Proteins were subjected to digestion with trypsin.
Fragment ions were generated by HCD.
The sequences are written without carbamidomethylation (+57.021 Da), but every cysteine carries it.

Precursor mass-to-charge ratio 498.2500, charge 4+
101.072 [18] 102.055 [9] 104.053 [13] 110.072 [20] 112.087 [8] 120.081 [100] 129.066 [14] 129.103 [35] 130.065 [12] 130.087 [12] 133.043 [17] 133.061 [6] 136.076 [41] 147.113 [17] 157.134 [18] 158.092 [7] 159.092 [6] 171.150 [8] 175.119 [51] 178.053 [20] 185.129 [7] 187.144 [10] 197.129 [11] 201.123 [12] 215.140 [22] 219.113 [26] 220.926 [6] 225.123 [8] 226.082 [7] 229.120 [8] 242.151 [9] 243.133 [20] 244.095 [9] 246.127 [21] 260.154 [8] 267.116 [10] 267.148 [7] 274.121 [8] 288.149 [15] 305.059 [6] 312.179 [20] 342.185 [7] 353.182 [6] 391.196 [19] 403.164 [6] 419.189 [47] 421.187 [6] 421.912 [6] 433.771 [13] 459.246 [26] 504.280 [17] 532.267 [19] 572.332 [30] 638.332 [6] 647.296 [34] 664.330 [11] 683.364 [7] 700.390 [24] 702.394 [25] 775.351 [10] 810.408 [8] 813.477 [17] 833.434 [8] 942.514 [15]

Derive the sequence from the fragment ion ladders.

A precursor at m/z 498.2500 with charge 4+ means a neutral mass of 1988.971 Da.

y series, C-terminal end first, starting from the mass of water plus a proton (19.018):
y1 175.119: +156.101 = R
y2 312.179: +137.060 = H
y3 459.246: +147.067 = F
y4 572.332: +113.086 = L/I
y5 700.390: +128.058 = Q
y6 813.477: +113.087 = L/I
y7 942.514: +129.037 = E
From the last y ion to the intact peptide (MH+): 1047.46 = residues left unassigned

b ions in order from the N-terminus, measured from a proton (1.007):
b2 288.149: +287.142 = tentatively M + R, or T + W, order unknown
b3 419.189: +131.040 = M
b4 532.267: +113.078 = L/I
b5 647.296: +115.029 = D
b6 775.351: +128.055 = Q

Joining the ladders at b 775.351 and y 942.514: 273.12 = tentatively C(+57.02) + L/I, or S + W, order unknown

So far the sequence reads {287.142}MLDQ{273.12}ELQLFHR, with masses in place of the unread parts. Each L may be isoleucine.

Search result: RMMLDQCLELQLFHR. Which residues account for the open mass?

- RM: calculated 287.142, observed 287.142
- C(cam)L: calculated 273.115, observed 273.12
The whole peptide comes to 1988.975 Da, against 1988.971 measured.

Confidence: confident, 99%
Fragment annotation:
y1	175.119
y2	312.179
y3	459.246
y4	572.332
y5	700.390
y6	813.477
y7	942.514
b2	288.149
b3	419.189
b4	532.267
b5	647.296
b6	775.351
y1-NH3	158.092
y5-NH3	683.364
y5-NH3(2+)	342.185
a2	260.154
a3	391.196
a4	504.280
LD-CO internal	201.123
LE-CO internal	215.140
LE-H2O internal	225.123
LD internal	229.120
LQ internal	242.151
LE internal	243.133
DQ internal	244.095
CL-CO internal	246.127
CL internal	274.121
CLE internal	403.164
immonium Q	101.072
immonium E	102.055
immonium M	104.053
immonium H	110.072
immonium R-NH3	112.087
immonium F	120.081
immonium C(cam)	133.043